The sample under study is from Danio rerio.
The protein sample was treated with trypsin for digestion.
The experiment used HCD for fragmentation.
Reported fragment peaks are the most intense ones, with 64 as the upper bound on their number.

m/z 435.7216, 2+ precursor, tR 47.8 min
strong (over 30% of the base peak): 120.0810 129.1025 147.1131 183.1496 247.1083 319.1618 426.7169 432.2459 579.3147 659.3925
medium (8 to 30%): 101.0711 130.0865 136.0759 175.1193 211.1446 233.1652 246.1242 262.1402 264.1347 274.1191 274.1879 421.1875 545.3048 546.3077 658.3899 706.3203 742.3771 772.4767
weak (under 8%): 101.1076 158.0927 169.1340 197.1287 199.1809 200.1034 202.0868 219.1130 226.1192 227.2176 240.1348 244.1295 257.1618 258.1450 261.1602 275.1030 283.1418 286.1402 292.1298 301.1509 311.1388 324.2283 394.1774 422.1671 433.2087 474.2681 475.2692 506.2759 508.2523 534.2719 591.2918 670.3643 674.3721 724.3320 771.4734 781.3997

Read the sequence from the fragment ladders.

The precursor m/z of 435.7216 at charge 2+ translates to a neutral mass of 869.429 Da.

y series read C-terminus first; origin at water plus a proton (19.018):
y1 147.1131: +128.0953 = K
y2 262.1402: +115.0271 = D
y3 319.1618: +57.0216 = G
y4 432.2459: +113.0841 = L/I
y5 579.3147: +147.0688 = F
y6 742.3771: +163.0624 = Y
Going from the last y ion to the whole peptide (MH+): 128.06 = Q

The b-ion series, read from the N-terminus, with a start of 1.007 (one proton):
b2 292.1298: +291.1225 = perhaps Q + Y (order unknown)
b? 724.3320: +432.2022 = residues not identified by this step
Subtract the last b ion from the whole peptide (MH+, less water): 128.09 = K

Match = QYFLGDK, mass (calc.) = 869.428 Da. Note that the steps do not separate L from I.

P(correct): 0.99
Matched peaks:
101.0711 → a(1)+
101.1076 → K immonium
120.0810 → F immonium
129.1025 → y(1)-H2O+
130.0865 → y(1)-NH3+
136.0759 → Y immonium
147.1131 → y(1)+
233.1652 → internal FL-CO
244.1295 → y(2)-H2O+
261.1602 → internal FL
262.1402 → y(2)+
264.1347 → a(2)+
274.1191 → b(2)-H2O+
275.1030 → b(2)-NH3+
286.1402 → internal LGD
292.1298 → b(2)+
301.1509 → y(3)-H2O+
311.1388 → internal YF
319.1618 → y(3)+
421.1875 → b(3)-H2O+
422.1671 → b(3)-NH3+
426.7169 → precursor-H2O++
432.2459 → y(4)+
433.2087 → internal FLGD
534.2719 → b(4)-H2O+
579.3147 → y(5)+
591.2918 → b(5)-H2O+
706.3203 → b(6)-H2O+
724.3320 → b(6)+
742.3771 → y(6)+